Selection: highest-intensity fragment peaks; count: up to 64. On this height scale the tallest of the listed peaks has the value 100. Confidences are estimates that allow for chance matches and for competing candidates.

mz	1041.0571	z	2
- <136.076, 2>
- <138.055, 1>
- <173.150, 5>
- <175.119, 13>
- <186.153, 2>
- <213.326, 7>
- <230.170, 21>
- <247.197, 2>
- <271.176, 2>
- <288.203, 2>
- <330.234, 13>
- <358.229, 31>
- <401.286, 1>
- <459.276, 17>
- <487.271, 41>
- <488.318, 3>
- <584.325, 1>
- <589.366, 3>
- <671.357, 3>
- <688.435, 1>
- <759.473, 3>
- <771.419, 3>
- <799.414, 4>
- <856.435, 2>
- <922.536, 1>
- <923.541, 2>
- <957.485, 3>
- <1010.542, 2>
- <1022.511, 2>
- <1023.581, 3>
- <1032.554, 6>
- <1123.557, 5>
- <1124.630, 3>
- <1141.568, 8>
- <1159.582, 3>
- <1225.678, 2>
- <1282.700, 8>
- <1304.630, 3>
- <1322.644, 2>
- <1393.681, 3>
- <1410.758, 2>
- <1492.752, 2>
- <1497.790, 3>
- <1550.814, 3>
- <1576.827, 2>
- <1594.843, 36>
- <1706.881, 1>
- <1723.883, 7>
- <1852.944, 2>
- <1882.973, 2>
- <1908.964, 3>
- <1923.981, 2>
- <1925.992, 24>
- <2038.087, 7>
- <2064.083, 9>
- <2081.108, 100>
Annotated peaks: 175.12 = y1 +R | 288.20 = y2 +L | 401.29 = y3 +I | 488.32 = y4 +S | 589.37 = y5 +T | 688.44 = y6 +V | 759.47 = y7 +A | 922.54 = y8 +Y | 1023.58 = y9 +T | 1124.63 = y10 +T | 1225.68 = y11 +T | 1282.70 = y12 +G | 1410.76 = y13 +Q | 1497.79 = y14 +S | 1594.84 = y15 +P | 1723.88 = y16 +E | 358.23 = b1 +(tmt)-Q | 487.27 = b2 +E | 584.33 = b3 +P | 671.36 = b4 +S | 799.41 = b5 +Q | 856.44 = b6 +G | 957.49 = b7 +T | 1159.58 = b9 +TT | 1322.64 = b10 +Y | 1393.68 = b11 +A | 1492.75 = b12 +V | 271.18 = y2-17 | 1576.83 = y15-18 | 1141.57 = b9-18 | 1304.63 = b10-18 | 330.23 = a1 | 459.28 = a2 | 771.42 = a5 | 2081.11 = prec | 136.08 = immonium Y | 230.17 = whole tag
Possible peptides:
1. (tmt)-QEPSQGTTTYAVTSILR (99%)
Theoretical neutral mass: 2080.1003 Da; Bonds covered: 16 of 16; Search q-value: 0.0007; Neutral mass: 2080.100 Da; Order not shown by the fragments: none

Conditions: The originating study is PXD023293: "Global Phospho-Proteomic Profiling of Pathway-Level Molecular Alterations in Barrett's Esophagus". The sample under study is from Homo sapiens. Conditions of this sample: material: esophageal biopsy; multiplexed: Barrett's esophagus, paired adjacent normal and non-Barrett's control biopsies. Cleavage enzyme: trypsin. Instrument: Q Exactive HF-X. Where isotope peaks gave a fragment's charge, it was converted to its singly charged m/z.